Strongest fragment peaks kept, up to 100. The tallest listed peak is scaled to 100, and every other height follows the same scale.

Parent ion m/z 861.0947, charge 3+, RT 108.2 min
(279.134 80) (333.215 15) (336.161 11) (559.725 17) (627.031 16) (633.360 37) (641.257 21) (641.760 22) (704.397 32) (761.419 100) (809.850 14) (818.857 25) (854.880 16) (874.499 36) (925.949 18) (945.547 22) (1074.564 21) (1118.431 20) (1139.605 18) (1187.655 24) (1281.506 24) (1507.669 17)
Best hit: KC(cam)DSSENPAEYILEAIGAGATASVK (0.90)
Error: +9.5 ppm; Matched intensity: 74%; Taxon: Saccharomyces cerevisiae; Residues the ladder does not order: K1-E10, G19-A22, S23-K25
Fragment ions:
| m/z | ion |
|---|---|
| 333.215 | y3 +SVK |
| 633.360 | y7 |
| 704.397 | y8 +A |
| 761.419 | y9 +G |
| 874.499 | y10 +I |
| 945.547 | y11 +A |
| 1074.564 | y12 +E |
| 1187.655 | y13 +L |
| 1118.431 | b10 |
| 559.725 | b10^2 |
| 1281.506 | b11 +Y |
| 641.257 | b11^2 |
| 1507.669 | b13 +IL |
| 818.857 | b14^2 +E |
| 809.850 | b14-18^2 |
| 641.760 | b11^2 iso1 |

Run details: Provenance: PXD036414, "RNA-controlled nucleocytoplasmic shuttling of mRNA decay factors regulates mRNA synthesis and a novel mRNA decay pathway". Species sampled: Saccharomyces cerevisiae. Recorded for this sample: treatment: anti-FLAG pull-down (bait Xrn1-FLAG); extract: SDS-PAGE in-gel tryptic digest. The protease here was trypsin. Mass spectrometer Q Exactive, fragmentation HCD.